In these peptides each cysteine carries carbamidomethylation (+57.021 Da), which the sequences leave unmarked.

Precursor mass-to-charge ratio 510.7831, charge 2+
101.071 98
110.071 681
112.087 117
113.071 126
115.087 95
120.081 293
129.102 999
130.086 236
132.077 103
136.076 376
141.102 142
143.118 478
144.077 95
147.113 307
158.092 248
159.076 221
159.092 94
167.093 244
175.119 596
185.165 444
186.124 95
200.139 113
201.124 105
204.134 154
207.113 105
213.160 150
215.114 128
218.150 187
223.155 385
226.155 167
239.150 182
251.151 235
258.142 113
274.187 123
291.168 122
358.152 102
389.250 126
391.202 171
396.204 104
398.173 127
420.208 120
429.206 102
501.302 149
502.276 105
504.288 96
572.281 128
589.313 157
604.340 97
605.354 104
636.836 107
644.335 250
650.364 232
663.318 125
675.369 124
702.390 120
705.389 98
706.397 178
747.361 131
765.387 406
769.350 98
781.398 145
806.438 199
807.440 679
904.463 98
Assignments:
175.119 y1 +R
650.364 y6
765.387 y7 +D
589.313 b5
702.390 b6 +L
158.092 y1-NH3
215.114 y2-NH3
904.463 y8-NH3
239.150 b2-NH3
572.281 b5-NH3
502.276 parent-NH3++
112.087 Imm-R-NH3
120.081 Imm-F
Ranked matches:
  VRDAFLSGR: confident, 99%
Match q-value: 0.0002; Species: Equus caballus; Precursor neutral mass: 1019.552 Da; Residues whose order the peaks leave open: V1-R2, A4-F5, S7-G8

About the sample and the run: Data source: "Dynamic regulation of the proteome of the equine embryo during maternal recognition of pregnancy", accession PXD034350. Sample source (organism): Equus caballus. Sample details: material: embryo (conceptus). Enzyme: trypsin. Acquired on Q Exactive HF with HCD.